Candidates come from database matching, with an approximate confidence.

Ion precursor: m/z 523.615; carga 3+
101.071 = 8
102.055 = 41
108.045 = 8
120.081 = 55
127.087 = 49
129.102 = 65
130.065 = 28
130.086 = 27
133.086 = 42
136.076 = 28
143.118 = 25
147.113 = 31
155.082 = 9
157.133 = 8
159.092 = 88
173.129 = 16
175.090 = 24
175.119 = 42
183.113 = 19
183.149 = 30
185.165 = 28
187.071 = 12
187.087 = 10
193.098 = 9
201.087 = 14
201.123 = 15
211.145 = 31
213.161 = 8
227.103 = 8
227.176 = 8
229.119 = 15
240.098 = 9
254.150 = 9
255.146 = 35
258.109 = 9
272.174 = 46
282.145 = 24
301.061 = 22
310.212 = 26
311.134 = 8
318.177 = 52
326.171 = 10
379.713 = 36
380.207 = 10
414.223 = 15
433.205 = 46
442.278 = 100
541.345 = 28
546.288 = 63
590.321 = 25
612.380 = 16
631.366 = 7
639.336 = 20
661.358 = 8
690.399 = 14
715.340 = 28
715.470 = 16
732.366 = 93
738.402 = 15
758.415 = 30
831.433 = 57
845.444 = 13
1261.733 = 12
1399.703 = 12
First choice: EAVEPLVVWLDGNK, probability 0.99
Mods: none
From protein: Eukaryotic translation initiation factor 5, putative (Tb10.70.4880, Q38BW8)
Protein positions: 365-378
Organism: Trypanosoma brucei
Precursor neutral mass: 1567.823 Da
Residues the ladder does not order: E1-A2, V3-L6, G12-N13
Annotated peaks: {"102.06": "a1", "129.10": "y1-H2O", "130.09": "y1-NH3", "147.11": "y1", "159.09": "immonium W", "201.09": "b2", "282.15": "b3-H2O", "310.21": "internal PLV", "318.18": "y3", "326.17": "internal VEP", "433.21": "y4", "546.29": "y5", "639.34": "b6", "715.34": "y6-NH3", "732.37": "y6", "738.40": "b7", "831.43": "y7"}

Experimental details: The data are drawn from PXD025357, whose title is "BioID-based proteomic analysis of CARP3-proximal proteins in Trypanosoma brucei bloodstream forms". The biological material was derived from Trypanosoma brucei. Experimental condition: material: cells; time: bloodstream form. Digestion enzyme: trypsin. Mass spectrometer used: Q Exactive. Fragment peaks have been charge-reduced to 1+ wherever their charge could be determined.